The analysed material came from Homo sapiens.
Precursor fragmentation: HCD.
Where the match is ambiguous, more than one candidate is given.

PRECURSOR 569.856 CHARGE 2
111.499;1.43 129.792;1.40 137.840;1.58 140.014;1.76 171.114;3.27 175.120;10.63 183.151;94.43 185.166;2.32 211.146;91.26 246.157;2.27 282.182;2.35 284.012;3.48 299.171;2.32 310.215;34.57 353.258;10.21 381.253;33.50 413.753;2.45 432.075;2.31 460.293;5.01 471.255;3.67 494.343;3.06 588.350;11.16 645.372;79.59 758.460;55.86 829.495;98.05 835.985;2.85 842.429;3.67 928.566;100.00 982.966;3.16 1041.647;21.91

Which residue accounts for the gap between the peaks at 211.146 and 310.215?
With a residue mass of 99.068, valine (V) matches the gap of 99.069.

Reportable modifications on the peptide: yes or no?
No modifications to list.

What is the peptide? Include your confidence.
PLVAIGQTLAR, confident

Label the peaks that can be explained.
171.114 internal VA, 175.120 y1+, 183.151 a2+, 211.146 b2+, 246.157 y2+, 299.171 internal IGQ, 310.215 b3+, 353.258 a4+, 381.253 b4+, 460.293 y4+, 494.343 b5+, 588.350 y5+, 645.372 y6+, 758.460 y7+, 829.495 y8+, 928.566 y9+, 1041.647 y10+

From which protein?
Ribosome biogenesis protein SLX9 homolog (SLX9, Q9NSI2), residues 210 to 220.

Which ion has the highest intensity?
Identity of m/z 928.566: y9+ - the last 9 residues (VAIGQTLAR), charge 1+.

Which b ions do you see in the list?
b2, b3, b4 and b5.

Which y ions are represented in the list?
y1, y2, y4, y5, y6, y7, y8, y9 and y10.